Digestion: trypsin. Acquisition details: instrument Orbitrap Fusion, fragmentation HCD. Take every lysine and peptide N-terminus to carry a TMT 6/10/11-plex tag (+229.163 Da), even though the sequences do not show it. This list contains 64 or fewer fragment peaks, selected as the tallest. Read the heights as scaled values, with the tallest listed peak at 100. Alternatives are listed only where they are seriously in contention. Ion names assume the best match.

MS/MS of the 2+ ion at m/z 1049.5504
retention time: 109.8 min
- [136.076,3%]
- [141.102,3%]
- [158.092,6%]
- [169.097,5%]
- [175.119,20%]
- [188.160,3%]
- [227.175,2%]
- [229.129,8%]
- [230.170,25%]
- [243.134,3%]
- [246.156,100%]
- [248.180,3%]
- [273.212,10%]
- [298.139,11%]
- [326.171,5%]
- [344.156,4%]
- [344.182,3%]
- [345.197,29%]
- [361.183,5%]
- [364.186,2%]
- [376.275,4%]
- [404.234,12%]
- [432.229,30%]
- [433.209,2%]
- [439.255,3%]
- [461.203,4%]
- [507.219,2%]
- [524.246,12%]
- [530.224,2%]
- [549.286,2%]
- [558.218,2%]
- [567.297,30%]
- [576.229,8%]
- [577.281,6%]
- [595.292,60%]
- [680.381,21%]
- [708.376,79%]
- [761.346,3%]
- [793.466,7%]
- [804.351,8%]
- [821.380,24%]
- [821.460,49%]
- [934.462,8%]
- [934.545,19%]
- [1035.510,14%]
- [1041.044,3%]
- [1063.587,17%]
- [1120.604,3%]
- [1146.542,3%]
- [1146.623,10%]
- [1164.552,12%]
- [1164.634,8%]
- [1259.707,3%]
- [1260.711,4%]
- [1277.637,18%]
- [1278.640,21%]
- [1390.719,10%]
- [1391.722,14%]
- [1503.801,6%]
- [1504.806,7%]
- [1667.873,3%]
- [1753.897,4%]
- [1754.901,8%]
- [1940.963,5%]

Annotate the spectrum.
y1: 175.119
y2: 246.156
y3: 361.183
y4: 524.246
y7: 821.380
y8: 934.462
y9: 1035.510
y10: 1164.552
y11: 1277.637
y12: 1390.719
y13: 1503.801
y15: 1753.897
b1: 345.197
b2: 432.229
b3: 595.292
b4: 708.376
b5: 821.460
b6: 934.545
b7: 1063.587
b8: 1164.634
y1-NH3: 158.092
y2-NH3: 229.129
y3-NH3: 344.156
y4-NH3: 507.219
y7-NH3: 804.351
y10-H2O: 1146.542
b3-H2O: 577.281
b8-H2O: 1146.623
b9-H2O: 1259.707
a2: 404.234
a3: 567.297
a4: 680.381
a5: 793.466
precursor-NH3^2: 1041.044
int. PA-CO: 141.102
int. PA: 169.097
int. LI: 227.175
int. LE: 243.134
int. PAE: 298.139
int. LET-H2O: 326.171
int. LET: 344.182
int. SYL: 364.186
int. PAEY: 461.203
int. PAEYD: 576.229
Y immonium: 136.076
whole tag: 230.170
b9-H2O iso1: 1260.711
y11 iso1: 1278.640
y12 iso1: 1391.722
y13 iso1: 1504.806

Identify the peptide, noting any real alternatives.
* DSYLILETLPAEYDAR (very strong)

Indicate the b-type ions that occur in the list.
b1, b2, b3, b4, b5, b6, b7 and b8.

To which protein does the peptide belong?
26S proteasome regulatory complex subunit p50 (Rpt5, Q9V3V6), residues 145 to 160.

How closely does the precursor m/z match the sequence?
Theoretical m/z 1049.5489; mass error +1.4 ppm.